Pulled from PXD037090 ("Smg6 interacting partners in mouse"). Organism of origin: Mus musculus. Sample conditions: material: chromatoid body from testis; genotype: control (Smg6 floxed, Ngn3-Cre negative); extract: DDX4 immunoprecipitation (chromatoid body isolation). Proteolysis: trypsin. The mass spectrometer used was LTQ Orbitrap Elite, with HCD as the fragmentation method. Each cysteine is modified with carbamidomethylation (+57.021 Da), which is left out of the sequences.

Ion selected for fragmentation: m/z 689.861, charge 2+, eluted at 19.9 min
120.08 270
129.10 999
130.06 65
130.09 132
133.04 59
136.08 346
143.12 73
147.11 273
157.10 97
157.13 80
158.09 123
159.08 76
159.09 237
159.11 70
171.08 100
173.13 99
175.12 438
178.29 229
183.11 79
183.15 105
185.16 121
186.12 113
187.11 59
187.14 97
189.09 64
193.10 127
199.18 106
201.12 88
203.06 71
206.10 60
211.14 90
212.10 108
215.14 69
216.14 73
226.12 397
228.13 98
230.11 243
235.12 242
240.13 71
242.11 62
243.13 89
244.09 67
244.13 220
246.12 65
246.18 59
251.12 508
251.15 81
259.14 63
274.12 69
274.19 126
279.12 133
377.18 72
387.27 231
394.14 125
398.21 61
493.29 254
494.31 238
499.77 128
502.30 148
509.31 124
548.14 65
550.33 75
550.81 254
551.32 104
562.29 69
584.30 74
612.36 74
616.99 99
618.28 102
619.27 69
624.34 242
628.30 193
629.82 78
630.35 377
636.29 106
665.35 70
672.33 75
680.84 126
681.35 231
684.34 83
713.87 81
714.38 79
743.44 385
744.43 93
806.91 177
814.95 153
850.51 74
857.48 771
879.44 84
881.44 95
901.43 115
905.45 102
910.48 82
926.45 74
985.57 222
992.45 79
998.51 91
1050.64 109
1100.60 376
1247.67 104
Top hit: MFDKNLQDLVR (prob. 99%)
Modifications: none
Intensity explained: 37%
Backbone bonds with an ion: 10 of 10
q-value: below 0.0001
Protein: AP-3 complex subunit delta-1 (Ap3d1, O54774)
Residues: 13-23
Interpreted peaks:
120.08  imm. F
158.09  y1-NH3
175.12  y1
251.12  a2
274.19  y2
279.12  b2
387.27  y3
394.14  b3
493.29  y8++
502.30  y4
550.81  y9++
618.28  b5-H2O
624.34  y10++
630.35  y5
636.29  b5
681.35  precursor-NH3++
743.44  y6
857.48  y7
985.57  y8
992.45  b8
1100.60  y9
1247.67  y10